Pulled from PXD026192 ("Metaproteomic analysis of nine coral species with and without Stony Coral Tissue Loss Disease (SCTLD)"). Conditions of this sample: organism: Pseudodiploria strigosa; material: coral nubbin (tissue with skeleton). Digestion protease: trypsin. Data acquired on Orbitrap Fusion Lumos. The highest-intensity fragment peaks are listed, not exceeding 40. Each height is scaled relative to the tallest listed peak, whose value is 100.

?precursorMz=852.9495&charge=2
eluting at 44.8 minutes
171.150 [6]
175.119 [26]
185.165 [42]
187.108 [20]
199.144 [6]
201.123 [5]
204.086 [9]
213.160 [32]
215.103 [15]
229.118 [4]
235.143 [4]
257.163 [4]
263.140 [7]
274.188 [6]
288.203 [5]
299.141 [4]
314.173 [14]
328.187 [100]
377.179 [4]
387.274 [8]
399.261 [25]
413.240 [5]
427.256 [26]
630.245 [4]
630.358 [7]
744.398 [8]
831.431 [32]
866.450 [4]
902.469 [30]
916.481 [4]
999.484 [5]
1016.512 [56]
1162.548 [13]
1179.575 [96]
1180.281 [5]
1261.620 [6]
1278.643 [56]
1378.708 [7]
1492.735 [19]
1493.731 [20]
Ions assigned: {"175.119": "y_1", "274.188": "y_2", "387.274": "y_3", "630.358": "y_5", "744.398": "y_6", "831.431": "y_7", "902.469": "y_8", "1016.512": "y_9", "1179.575": "y_10", "1278.643": "y_11", "1492.735": "y_13", "213.160": "b_2", "328.187": "b_3", "427.256": "b_4", "257.163": "y_2-NH3", "999.484": "y_9-NH3", "1162.548": "y_10-NH3", "1261.620": "y_11-NH3", "185.165": "a_2", "399.261": "a_4", "171.150": "int. VV-CO", "187.108": "int. VD-CO", "199.144": "int. VV", "215.103": "int. VD", "235.143": "int. VY-CO", "263.140": "int. VY", "314.173": "int. VDV", "377.179": "int. VYN", "413.240": "int. VDVV", "1493.731": "y_13 isotope"}
Possible identities:
#1 IVDVVYNASNNELVR: 0.99
Mods: none
Intensity explained: 93%
Bonds covered: 12 of 14
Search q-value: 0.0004
Neutral mass: 1703.884 Da